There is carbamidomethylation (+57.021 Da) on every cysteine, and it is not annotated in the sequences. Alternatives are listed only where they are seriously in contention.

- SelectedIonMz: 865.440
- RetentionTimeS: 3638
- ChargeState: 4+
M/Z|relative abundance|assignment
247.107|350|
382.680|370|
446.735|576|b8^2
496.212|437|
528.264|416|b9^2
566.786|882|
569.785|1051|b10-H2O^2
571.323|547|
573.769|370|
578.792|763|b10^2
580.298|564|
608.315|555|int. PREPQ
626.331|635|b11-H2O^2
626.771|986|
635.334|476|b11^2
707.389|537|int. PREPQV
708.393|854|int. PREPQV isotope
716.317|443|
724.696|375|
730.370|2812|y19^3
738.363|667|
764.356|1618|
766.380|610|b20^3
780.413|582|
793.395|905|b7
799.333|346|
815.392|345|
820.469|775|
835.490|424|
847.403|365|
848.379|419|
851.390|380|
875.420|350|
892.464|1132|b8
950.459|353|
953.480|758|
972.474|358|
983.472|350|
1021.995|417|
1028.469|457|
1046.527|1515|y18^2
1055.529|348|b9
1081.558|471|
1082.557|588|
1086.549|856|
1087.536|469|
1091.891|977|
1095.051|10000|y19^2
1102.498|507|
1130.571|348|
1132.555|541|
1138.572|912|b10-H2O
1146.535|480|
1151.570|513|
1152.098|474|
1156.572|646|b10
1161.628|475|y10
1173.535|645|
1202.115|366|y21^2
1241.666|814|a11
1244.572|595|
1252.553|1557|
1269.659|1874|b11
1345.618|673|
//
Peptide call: GQPREPQVYTLPPSQEEMTKNQVSLTCLVK picked at isotope +1 (0.90)
Molecular formula: C149H245N41O49S2
Intensity explained: 54%
Bonds covered: 7 of 29
Protein match: Immunoglobulin heavy constant gamma 4 (IGHG4, P01861)
Protein's organism: Homo sapiens
Stretches of unproven order: G1-Q7, P13-K20, N21-K30

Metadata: The sample analysed here came from Homo sapiens. Serum IgG affinity-purified on desmoglein (Dsg1/Dsg3); bound and unbound fractions, heavy chains analysed, digested and run by LC-MS/MS on a Q Exactive Plus. Digest: trypsin. The technique used to fragment the peptides was HCD.